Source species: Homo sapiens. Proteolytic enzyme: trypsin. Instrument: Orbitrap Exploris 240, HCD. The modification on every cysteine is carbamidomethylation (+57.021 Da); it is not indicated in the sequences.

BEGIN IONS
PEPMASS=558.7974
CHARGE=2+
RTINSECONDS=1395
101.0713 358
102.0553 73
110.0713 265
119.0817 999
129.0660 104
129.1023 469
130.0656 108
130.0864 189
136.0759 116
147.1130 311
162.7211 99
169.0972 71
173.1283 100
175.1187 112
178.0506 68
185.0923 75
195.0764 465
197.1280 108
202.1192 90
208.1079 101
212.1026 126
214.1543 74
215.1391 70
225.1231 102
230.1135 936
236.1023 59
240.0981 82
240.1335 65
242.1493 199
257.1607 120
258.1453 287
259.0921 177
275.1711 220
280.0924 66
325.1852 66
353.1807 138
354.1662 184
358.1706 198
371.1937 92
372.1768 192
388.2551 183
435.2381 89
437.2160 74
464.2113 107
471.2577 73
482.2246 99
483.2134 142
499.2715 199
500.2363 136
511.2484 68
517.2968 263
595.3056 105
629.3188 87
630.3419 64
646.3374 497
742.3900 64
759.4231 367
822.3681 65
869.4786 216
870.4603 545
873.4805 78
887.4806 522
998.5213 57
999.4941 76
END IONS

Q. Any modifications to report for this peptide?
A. The answer is no.

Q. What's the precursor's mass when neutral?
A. 1115.580 Da, found by subtracting 1.00728 from the m/z and multiplying the difference by 2.

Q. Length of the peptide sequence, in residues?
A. Number of residues: 9.

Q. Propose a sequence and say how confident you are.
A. QTQLEELQK
How sure: 0.90
Also possible: TQQLEELQK, 0.05

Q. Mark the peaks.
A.
m/z 230.1135: b2
m/z 870.4603: y7-NH3
m/z 887.4806: y7
m/z 646.3374: y5
m/z 129.1023: y1-H2O
m/z 759.4231: y6
m/z 101.0713: a1
m/z 147.1130: y1
m/z 258.1453: y2-NH3
m/z 517.2968: y4
m/z 275.1711: y2
m/z 869.4786: y7-H2O
m/z 242.1493: internal QL
m/z 358.1706: b3
m/z 372.1768: internal LEE
m/z 130.0864: y1-NH3
m/z 354.1662: internal LEE-H2O
m/z 388.2551: y3
m/z 259.0921: internal EE
m/z 353.1807: internal QLE-H2O
m/z 500.2363: internal QLEE
m/z 212.1026: b2-H2O
m/z 257.1607: y2-H2O
m/z 371.1937: internal QLE
m/z 202.1192: a2
m/z 435.2381: y7-H2O++
m/z 629.3188: y5-NH3
m/z 214.1543: internal QL-CO
m/z 471.2577: b4
m/z 102.0553: E immonium
m/z 742.3900: y6-NH3

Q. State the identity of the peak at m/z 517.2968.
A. Ion: y4. m/z: 517.2968. Corresponds to the last 4 residues (ELQK), charge 1+.

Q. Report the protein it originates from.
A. Golgin subfamily A member 4 (GOLGA4, Q13439), residues 2078 to 2086.